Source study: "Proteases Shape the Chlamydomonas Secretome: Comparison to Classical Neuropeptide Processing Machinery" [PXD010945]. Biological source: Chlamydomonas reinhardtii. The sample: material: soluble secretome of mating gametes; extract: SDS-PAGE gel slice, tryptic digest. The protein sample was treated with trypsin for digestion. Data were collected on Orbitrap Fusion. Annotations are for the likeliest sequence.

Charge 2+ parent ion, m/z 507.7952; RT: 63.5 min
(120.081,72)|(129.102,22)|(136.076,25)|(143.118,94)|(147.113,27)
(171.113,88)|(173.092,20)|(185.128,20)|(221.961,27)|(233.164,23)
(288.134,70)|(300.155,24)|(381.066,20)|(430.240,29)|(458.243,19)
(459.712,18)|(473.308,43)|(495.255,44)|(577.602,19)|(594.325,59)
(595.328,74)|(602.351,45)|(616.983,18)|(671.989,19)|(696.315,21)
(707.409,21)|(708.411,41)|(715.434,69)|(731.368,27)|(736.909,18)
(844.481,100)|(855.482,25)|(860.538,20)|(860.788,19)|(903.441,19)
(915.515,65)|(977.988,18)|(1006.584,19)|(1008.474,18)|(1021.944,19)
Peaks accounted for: 129.10 -> y(1)-H2O, 143.12 -> a(2), 147.11 -> y(1), 171.11 -> b(2), 300.16 -> b(3), 473.31 -> y(5), 602.35 -> y(6), 715.43 -> y(7), 844.48 -> y(8), 915.52 -> y(9)
Sequence: VAELEAALAK
Confidence in the match: 0.99
Mods: none
Calculated monoisotopic mass: 1013.5757 Da
Precursor mass error: +0.1 ppm
Bonds covered: 6 of 9
Source protein: ATPase ARSA2 (ARSA2, A8IXB8)
Position in protein: 352-361
Precursor neutral mass: 1013.576 Da